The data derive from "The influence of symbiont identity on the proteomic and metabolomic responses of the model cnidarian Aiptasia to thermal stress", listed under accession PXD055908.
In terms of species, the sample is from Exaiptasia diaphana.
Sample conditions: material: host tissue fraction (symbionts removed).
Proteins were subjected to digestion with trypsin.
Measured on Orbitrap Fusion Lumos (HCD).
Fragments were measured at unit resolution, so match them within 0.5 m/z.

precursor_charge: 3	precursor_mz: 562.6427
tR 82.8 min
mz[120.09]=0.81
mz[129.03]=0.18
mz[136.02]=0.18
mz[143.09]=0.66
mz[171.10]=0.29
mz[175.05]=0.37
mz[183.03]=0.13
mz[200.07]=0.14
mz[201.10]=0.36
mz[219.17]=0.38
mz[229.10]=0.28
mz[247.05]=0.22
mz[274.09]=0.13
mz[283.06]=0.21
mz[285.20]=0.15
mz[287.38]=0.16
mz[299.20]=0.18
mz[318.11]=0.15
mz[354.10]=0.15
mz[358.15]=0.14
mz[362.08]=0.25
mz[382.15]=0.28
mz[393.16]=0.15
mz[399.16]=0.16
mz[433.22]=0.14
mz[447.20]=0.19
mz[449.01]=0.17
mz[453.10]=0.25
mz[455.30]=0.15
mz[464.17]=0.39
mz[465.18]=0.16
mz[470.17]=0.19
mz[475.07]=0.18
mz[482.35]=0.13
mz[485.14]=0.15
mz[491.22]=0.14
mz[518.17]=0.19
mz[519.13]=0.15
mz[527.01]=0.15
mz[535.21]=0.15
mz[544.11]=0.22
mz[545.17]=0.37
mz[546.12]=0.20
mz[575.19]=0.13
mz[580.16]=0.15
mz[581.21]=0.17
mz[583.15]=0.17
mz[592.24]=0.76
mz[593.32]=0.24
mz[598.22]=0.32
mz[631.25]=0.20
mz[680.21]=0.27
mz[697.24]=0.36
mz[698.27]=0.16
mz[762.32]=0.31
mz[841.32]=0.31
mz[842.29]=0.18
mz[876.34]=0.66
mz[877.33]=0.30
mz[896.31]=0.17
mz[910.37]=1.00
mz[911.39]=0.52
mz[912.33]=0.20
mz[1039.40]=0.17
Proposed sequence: (+57.02)-QNVAQVLNGIQAFAR
Reliability: 65%
Other contenders: something unlisted 35%
Identified fragments: 120.09 immonium F, 175.05 y1, 283.06 b2-NH3, 382.15 y7++ or b3-NH3, 393.16 y3, 399.16 b3, 447.20 y4-NH3, 453.10 b4-NH3, 464.17 y4, 465.18 y4 isotope, 470.17 b4, 482.35 b9-H2O++, 491.22 b9++, 545.17 y10++, 575.19 y5-NH3, 580.16 b5-H2O, 581.21 b5-NH3, 592.24 y5, 593.32 y5 isotope, 598.22 b5, 680.21 b6-NH3, 697.24 b6, 698.27 b6 isotope, 762.32 y7, 876.34 y8, 877.33 y8 isotope